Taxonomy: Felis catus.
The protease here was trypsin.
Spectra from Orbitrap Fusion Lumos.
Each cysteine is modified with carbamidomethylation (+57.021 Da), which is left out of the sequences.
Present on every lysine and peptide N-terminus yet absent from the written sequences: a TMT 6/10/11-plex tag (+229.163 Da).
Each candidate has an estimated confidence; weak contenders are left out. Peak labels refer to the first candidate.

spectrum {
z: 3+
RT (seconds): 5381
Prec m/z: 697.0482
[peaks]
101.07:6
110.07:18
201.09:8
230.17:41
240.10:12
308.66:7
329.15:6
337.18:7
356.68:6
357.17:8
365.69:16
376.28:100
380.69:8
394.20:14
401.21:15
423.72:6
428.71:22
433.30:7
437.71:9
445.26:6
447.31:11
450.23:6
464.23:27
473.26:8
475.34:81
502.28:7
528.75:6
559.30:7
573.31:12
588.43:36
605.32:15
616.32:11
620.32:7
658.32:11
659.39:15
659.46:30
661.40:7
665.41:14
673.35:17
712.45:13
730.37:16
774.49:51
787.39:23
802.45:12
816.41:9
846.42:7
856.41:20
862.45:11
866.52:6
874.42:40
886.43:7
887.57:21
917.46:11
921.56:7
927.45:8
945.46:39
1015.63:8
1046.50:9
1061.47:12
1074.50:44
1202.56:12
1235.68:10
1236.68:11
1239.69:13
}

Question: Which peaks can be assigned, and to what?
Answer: 376.28 (y(1) +K), 475.34 (y(2) +V), 588.43 (y(3) +L), 659.46 (y(4) +A), 774.49 (y(5) +D), 887.57 (y(6) +L), 1015.63 (y(7) +Q), 445.26 (b(3) +AGS), 502.28 (b(4) +G), 559.30 (b(5) +G), 616.32 (b(6) +G), 673.35 (b(7) +G), 730.37 (b(8) +G), 787.39 (b(9) +G), 874.42 (b(10) +S), 945.46 (b(11) +A), 1074.50 (b(12) +E), 1202.56 (b(13) +Q), 856.41 (b(10)-18), 927.45 (b(11)-18), 846.42 (a(10)), 917.46 (a(11)), 1046.50 (a(12)), 201.09 (int(AE)), 329.15 (int(AEQ)), 357.17 (int(QLD)), 101.07 (Q immonium), 230.17 (intact tag)

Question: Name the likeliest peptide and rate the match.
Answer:
* AGSGGGGGGSAEQLDALVK	confident

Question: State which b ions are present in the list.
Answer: b3, b4, b5, b6, b7, b8, b9, b10, b11, b12 and b13.